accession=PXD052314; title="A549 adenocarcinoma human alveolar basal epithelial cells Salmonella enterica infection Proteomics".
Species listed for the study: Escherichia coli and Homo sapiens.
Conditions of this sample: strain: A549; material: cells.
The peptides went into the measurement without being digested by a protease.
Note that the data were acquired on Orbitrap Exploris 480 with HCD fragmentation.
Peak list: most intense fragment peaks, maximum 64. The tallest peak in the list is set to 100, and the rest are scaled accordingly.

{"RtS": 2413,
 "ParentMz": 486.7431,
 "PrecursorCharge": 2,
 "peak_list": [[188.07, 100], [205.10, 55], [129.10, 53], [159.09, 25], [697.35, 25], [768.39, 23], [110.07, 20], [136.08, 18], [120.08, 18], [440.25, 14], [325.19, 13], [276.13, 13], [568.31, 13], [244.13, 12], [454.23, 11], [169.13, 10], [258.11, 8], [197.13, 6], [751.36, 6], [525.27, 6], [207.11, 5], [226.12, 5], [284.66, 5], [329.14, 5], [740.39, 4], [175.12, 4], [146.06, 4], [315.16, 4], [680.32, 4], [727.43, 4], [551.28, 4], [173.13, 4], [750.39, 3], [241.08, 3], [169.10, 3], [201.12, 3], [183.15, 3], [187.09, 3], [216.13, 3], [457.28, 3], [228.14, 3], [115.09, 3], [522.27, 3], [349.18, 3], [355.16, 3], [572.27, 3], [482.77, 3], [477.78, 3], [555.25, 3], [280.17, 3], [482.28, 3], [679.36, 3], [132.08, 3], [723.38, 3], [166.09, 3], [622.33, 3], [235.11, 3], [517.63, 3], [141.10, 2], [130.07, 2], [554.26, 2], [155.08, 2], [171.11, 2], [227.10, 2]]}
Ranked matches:
#1 KDPVQEAW | high, 99%
Bonds covered: 5 of 7
Neutral mass: 971.472 Da
Residues whose order the peaks leave open: K1-D2, P3-V4
Assignments: y1 205.10 | immonium W 159.09 | b6 697.35 | b7 768.39 | b4 440.25 | internal PVQ 325.19 | y2 276.13 | b5 568.31 | b2 244.13 | internal PVQE 454.23 | b7-NH3 751.36 | internal PVQEA 525.27 | b2-H2O 226.12 | b5²⁺ 284.66 | internal QEA 329.14 | a7 740.39 | b6-NH3 680.32 | b5-NH3 551.28 | y1-H2O 187.09 | a2 216.13 | b6²⁺ 349.18 | b2-NH3 227.10